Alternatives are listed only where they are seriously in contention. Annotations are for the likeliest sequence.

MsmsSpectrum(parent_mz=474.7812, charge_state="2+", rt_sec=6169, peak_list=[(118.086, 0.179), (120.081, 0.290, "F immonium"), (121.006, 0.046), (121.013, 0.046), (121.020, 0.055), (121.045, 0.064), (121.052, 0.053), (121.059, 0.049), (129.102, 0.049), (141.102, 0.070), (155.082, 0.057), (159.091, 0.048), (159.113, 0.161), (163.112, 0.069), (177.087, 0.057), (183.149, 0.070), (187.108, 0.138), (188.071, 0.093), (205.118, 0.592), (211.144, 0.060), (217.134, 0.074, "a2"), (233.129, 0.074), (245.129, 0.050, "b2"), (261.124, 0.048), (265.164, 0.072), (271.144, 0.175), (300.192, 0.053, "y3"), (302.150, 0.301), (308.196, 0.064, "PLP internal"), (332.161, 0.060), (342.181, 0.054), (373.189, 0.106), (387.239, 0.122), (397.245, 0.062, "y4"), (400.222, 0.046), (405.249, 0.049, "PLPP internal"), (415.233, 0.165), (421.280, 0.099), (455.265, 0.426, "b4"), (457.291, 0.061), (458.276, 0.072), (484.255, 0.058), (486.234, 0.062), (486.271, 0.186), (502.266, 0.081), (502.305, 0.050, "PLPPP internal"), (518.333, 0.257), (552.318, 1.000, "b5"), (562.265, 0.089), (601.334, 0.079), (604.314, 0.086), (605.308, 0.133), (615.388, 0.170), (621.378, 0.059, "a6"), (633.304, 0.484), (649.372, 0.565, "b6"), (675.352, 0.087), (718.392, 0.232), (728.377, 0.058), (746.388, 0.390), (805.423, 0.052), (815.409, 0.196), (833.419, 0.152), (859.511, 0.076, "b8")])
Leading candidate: FPLPPPPLA [moderate] or LPFPPPPAL [very weak]
More than one peptide fits the precursor and some of the fragments.
Measured neutral mass: 947.548 Da

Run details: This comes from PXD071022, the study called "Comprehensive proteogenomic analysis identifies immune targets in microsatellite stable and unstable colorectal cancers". Material from Homo sapiens was analysed. Experimental condition: material: primary tumor tissue (colon); clinical group: colorectal adenocarcinoma; extract: HLA class I peptides (W6/32 immunoprecipitation). Digestion enzyme: none used. Instrument used: Orbitrap Ascend.